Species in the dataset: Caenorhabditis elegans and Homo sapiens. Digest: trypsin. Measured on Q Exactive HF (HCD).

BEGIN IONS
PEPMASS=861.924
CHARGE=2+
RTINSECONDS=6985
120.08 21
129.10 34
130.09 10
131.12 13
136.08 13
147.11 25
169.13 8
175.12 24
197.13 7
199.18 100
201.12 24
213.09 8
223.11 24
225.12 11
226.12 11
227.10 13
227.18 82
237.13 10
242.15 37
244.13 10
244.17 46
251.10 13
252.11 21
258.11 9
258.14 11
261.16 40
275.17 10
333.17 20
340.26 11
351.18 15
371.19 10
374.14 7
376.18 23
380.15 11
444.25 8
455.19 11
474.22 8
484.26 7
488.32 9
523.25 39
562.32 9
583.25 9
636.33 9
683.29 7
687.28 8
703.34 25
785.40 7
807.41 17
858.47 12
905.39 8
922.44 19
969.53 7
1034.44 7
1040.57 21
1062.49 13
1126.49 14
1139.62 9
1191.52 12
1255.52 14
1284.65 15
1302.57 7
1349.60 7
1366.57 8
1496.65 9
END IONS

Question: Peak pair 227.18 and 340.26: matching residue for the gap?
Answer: Measured gap 113.08 versus residue mass 113.08: a match to leucine or isoleucine (L/I).

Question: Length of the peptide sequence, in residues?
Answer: Length: 15 residues.

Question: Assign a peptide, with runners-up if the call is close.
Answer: LILQEGM[Oxidation]DGNIFDNK - 0.99

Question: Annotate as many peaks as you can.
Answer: 147.11 (y1), 261.16 (y2), 376.18 (y3), 523.25 (y4), 636.33 (y5), 807.41 (y7), 922.44 (y8), 1126.49 (y10), 1255.52 (y11), 1496.65 (y13), 227.18 (b2), 340.26 (b3), 129.10 (y1-H2O), 130.09 (y1-NH3), 244.13 (y2-NH3), 905.39 (y8-NH3), 1062.49 (y10-CH4SO), 1191.52 (y11-CH4SO), 1366.57 (y12-NH3), 683.29 (y12-H2O++), 199.18 (a2), 242.15 (int LQ), 258.11 (int QE), 371.19 (int LQE), 120.08 (immonium F)

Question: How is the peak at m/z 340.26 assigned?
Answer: The signal at m/z 340.26 is annotated b3: the first 3 residues (LIL), charge 1+.